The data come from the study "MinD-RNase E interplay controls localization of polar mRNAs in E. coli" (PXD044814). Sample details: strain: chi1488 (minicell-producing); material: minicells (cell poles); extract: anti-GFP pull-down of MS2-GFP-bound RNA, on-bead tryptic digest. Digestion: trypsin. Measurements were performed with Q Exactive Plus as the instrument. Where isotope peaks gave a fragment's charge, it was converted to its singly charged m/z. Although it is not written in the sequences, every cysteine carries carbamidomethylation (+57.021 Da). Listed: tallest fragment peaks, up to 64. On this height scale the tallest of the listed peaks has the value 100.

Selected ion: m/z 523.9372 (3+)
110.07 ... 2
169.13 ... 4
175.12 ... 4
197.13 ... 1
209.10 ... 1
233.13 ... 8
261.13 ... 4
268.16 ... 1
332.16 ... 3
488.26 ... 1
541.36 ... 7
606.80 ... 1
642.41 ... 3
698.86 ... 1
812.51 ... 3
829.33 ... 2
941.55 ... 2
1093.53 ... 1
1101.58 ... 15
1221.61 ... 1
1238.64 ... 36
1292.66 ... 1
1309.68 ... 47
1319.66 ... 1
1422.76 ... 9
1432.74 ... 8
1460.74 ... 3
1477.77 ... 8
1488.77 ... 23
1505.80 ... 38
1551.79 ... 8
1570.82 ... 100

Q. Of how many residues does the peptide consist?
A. Residues: 13.

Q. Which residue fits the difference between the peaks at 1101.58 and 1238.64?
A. For a gap of 137.06, the match is histidine (H), with residue mass 137.06.

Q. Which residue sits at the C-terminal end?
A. Arginine (R)

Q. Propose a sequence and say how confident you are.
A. M(+15.99)LAHCEAVTPIRR
Probability correct: 0.99

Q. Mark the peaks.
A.
ion	m/z
y1	175.12
y4	541.36
y5	642.41
y7	812.51
y8	941.55
y9	1101.58
y10	1238.64
y11	1309.68
y12	1422.76
b2	261.13
b3	332.16
b7	829.33
y10-NH3	1221.61
y11-NH3	1292.66
b2-CH4SO	197.13
b3-CH4SO	268.16
a2	233.13
int(AH)	209.10
immonium H	110.07